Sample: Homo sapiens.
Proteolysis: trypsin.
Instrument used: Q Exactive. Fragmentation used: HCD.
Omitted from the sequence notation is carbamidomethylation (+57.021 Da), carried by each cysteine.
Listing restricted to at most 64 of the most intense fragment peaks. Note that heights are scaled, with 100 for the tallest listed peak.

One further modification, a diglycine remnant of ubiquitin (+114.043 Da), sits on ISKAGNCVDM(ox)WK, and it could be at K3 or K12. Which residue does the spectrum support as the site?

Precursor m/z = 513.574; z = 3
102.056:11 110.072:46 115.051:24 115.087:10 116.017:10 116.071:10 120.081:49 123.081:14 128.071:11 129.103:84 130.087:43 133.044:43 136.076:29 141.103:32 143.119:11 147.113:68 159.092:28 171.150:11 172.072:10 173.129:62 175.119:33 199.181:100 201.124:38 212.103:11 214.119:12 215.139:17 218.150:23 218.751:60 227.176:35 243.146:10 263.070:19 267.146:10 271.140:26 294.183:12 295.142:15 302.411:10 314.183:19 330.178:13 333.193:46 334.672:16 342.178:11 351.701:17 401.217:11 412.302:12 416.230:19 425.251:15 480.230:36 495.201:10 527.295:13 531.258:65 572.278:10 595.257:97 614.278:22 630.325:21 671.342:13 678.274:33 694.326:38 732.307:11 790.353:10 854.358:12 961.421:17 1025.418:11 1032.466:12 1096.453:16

The modification must be on K3, not on K12, to fit y1 at 147.113, y2 at 333.193 and y4 at 595.257. Modified at K3: ISK(gg)AGNCVDM(ox)WK.

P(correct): 99%
Peak labels: 147.113 -> y1; 333.193 -> y2; 480.230 -> y3; 595.257 -> y4; 694.326 -> y5; 854.358 -> y6; 1025.418 -> y8; 1096.453 -> y9; 201.124 -> b2; 129.103 -> y1-18; 130.087 -> y1-17; 416.230 -> y3-64; 531.258 -> y4-64; 630.325 -> y5-64; 790.353 -> y6-64; 961.421 -> y8-64; 1032.466 -> y9-64; 425.251 -> b3-18; 334.672 -> b6-17^2+; 173.129 -> a2; 401.217 -> SK(gg)A internal; 133.044 -> immonium C(cam); 159.092 -> immonium W